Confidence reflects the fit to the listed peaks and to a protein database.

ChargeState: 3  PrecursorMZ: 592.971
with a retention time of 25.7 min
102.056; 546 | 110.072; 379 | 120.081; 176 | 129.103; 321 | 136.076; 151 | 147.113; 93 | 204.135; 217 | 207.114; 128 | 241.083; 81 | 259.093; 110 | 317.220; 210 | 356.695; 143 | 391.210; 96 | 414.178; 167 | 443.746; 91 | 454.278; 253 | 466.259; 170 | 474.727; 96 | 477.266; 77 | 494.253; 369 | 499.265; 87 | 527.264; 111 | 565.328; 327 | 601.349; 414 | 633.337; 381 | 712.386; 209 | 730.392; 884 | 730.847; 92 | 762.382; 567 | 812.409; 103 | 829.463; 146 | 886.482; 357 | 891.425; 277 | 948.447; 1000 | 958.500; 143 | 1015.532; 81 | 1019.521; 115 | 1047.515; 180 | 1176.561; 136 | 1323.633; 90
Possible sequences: {"AYRLEEEGVEFHLGK": "99%"}
Monoisotopic mass: 1775.8842 Da
Intensity explained: 88%
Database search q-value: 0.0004
Cleavage: one end was not made by the enzyme
Order not fixed by the main ion series: A1-R3, L4-E5
Explained peaks: y(1) +K at 147.113, y(2) +G at 204.135, y(3) +L at 317.220, y(4) +H at 454.278, y(5) +F at 601.349, y(6) +E at 730.392, y(7) +V at 829.463, y(8) +G at 886.482, y(8)^2 at 443.746, y(9) +E at 1015.532, b(3) +AYR at 391.210, b(5) +LE at 633.337, b(6) +E at 762.382, b(7) +E at 891.425, b(8) +G at 948.447, b(8)^2 at 474.727, b(9) +V at 1047.515, b(10) +E at 1176.561, b(11) +F at 1323.633, b(12)^2 +H at 730.847, y(1)-H2O at 129.103, y(6)-H2O at 712.386, y(6)-H2O^2 at 356.695, y(9)-H2O^2 at 499.265, a(2) at 207.114, a(9) at 1019.521, internal EE-H2O at 241.083, internal EE at 259.093, internal EFH at 414.178, internal EFHL at 527.264, immonium E at 102.056, immonium H at 110.072, immonium F at 120.081, immonium Y at 136.076

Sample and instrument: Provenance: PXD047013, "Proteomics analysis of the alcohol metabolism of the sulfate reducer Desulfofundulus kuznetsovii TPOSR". In terms of species, the sample is from Desulfofundulus sp. TPOSR. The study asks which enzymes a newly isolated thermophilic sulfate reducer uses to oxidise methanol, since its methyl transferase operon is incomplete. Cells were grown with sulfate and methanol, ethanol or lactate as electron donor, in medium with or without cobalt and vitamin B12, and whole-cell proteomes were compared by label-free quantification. Cleavage enzyme: trypsin. Tandem mass spectra were obtained on Orbitrap Exploris 480 by means of HCD fragmentation.